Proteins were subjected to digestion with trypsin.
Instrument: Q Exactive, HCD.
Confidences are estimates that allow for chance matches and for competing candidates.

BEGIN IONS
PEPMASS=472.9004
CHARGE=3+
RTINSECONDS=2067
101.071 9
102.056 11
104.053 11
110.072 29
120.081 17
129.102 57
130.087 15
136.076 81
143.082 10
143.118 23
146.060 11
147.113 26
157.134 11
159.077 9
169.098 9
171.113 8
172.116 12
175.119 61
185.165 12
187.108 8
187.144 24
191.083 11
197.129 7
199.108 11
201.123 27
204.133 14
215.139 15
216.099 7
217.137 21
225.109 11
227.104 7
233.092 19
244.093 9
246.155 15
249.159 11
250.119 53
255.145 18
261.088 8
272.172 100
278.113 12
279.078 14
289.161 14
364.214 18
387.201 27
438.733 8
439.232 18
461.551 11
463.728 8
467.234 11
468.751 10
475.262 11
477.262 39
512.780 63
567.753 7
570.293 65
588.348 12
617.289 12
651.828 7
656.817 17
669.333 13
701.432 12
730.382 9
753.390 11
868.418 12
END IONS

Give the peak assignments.
y1 at 175.119 | y2 at 272.172 | y6++ at 364.214 | y8++ at 477.262 | y9++ at 512.780 | y10++ at 570.293 | y11++ at 651.828 | b2 at 278.113 | y2-NH3 at 255.145 | y8-NH3++ at 468.751 | b2-NH3 at 261.088 | a2 at 250.119 | int AV-CO at 143.118 | int AP at 169.098 | int AV at 171.113 | int PE-CO at 199.108 | int PE at 227.104 | immonium E at 102.056 | immonium Y at 136.076

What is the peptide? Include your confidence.
NYDAPEAVREPR
Confidence: 99%

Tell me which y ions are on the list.
y1, y2, y6, y8, y9, y10 and y11.

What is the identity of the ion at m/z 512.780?
The annotation at m/z 512.780 is y9++, which stands for the last 9 residues (APEAVREPR), charge 2+.